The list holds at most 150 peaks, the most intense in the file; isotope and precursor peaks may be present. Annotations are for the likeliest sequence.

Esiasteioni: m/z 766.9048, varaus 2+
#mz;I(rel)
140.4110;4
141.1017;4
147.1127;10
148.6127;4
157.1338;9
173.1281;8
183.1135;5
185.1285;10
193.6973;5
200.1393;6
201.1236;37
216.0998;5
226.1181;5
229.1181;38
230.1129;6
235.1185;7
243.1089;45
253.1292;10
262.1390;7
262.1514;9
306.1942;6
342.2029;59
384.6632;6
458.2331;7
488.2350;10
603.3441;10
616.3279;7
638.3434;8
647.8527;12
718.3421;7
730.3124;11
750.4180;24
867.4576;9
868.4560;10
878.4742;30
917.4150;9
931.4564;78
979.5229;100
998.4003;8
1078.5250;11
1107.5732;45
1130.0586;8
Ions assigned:
| m/z | ion |
|---|---|
| 931.4564 | y8 |
| 342.2029 | b3 |
| 229.1181 | b2 |
| 201.1236 | a2 |
| 1078.5250 | y9 |
| 488.2350 | y4 |
| 147.1127 | y1 |
| 868.4560 | y8-CH4SO 13C |
| 867.4576 | y8-CH4SO |
| 616.3279 | y5 |
| 262.1390 | y2 |
Hits: {"EVLLFPAM[+15.9949]KPEDK": 0.98}
Mods: oxidation on M8
Calculated mass: 1531.7956 Da
Error: -0.4 ppm
Matched intensity: 39%
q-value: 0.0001
Stretches of unproven order: E1-V2, P6-M8, P10-E11

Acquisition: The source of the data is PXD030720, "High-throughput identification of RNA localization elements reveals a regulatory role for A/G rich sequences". The sample was taken from Mus musculus. Desthiobiotinylated in vitro transcribed RNA probes on streptavidin beads incubated with differentiated CAD or N2a cell lysate; eluates TCA-precipitated, microwave-assisted trypsin digestion; nanoAcquity UPLC with Q Exactive, HCD; MaxQuant label-free. Sample details: material: RNA pull-down eluate from differentiated neuronal cell lysate; extract: desthiobiotinylated RNA affinity purification. Proteins were digested with trypsin. Measurements were performed with Q Exactive HF as the instrument. Multiply charged fragments may be listed at their singly charged m/z, since the data were charge-deconvoluted.